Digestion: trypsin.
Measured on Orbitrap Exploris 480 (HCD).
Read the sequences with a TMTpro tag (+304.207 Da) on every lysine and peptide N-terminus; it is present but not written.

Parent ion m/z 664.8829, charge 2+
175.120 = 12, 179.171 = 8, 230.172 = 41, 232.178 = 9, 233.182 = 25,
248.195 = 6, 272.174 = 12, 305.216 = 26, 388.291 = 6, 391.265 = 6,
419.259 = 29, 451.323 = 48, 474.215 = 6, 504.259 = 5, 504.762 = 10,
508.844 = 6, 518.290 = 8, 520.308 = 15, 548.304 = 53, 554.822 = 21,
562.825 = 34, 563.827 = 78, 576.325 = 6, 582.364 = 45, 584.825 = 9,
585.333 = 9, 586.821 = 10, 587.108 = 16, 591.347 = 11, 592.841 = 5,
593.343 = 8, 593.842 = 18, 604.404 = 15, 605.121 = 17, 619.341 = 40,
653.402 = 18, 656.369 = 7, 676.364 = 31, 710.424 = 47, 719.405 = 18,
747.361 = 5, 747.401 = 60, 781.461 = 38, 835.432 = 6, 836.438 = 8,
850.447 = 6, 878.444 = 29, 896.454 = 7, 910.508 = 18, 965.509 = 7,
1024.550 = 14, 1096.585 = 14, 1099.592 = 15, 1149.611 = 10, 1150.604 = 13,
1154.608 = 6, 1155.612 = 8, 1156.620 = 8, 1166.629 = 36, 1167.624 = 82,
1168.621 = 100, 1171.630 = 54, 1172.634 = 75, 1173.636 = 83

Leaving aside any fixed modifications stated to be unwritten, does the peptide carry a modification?
The answer is no.

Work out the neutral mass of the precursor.
From (m/z − 1.00728) × 2 we get 1327.751 Da.

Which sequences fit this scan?
NEAGAMK (99%)

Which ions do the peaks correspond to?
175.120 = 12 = n/a, 179.171 = 8 = n/a, 230.172 = 41 = n/a, 232.178 = 9 = n/a, 233.182 = 25 = n/a,
248.195 = 6 = n/a, 272.174 = 12 = n/a, 305.216 = 26 = cleaved tag, 388.291 = 6 = n/a, 391.265 = 6 = a1,
419.259 = 29 = b1, 451.323 = 48 = y1, 474.215 = 6 = n/a, 504.259 = 5 = n/a, 504.762 = 10 = n/a,
508.844 = 6 = n/a, 518.290 = 8 = n/a, 520.308 = 15 = a2, 548.304 = 53 = b2, 554.822 = 21 = n/a,
562.825 = 34 = n/a, 563.827 = 78 = n/a, 576.325 = 6 = n/a, 582.364 = 45 = y2, 584.825 = 9 = n/a,
585.333 = 9 = n/a, 586.821 = 10 = n/a, 587.108 = 16 = n/a, 591.347 = 11 = a3, 592.841 = 5 = n/a,
593.343 = 8 = n/a, 593.842 = 18 = n/a, 604.404 = 15 = n/a, 605.121 = 17 = n/a, 619.341 = 40 = b3,
653.402 = 18 = y3, 656.369 = 7 = prec-NH3 2+, 676.364 = 31 = b4, 710.424 = 47 = y4, 719.405 = 18 = a5,
747.361 = 5 = n/a, 747.401 = 60 = b5, 781.461 = 38 = y5, 835.432 = 6 = n/a, 836.438 = 8 = n/a,
850.447 = 6 = a6, 878.444 = 29 = b6, 896.454 = 7 = n/a, 910.508 = 18 = y6, 965.509 = 7 = n/a,
1024.550 = 14 = n/a, 1096.585 = 14 = n/a, 1099.592 = 15 = n/a, 1149.611 = 10 = n/a, 1150.604 = 13 = n/a,
1154.608 = 6 = n/a, 1155.612 = 8 = n/a, 1156.620 = 8 = n/a, 1166.629 = 36 = n/a, 1167.624 = 82 = n/a,
1168.621 = 100 = n/a, 1171.630 = 54 = n/a, 1172.634 = 75 = n/a, 1173.636 = 83 = n/a

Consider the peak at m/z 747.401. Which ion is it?
m/z 747.401 corresponds to b5, i.e. the first 5 residues (NEAGA), charge 1+.

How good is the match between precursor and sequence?
The computed m/z is 664.8780; the error is therefore +7.3 ppm.

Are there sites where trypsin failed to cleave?
None were missed.

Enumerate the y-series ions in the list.
y1, y2, y3, y4, y5 and y6.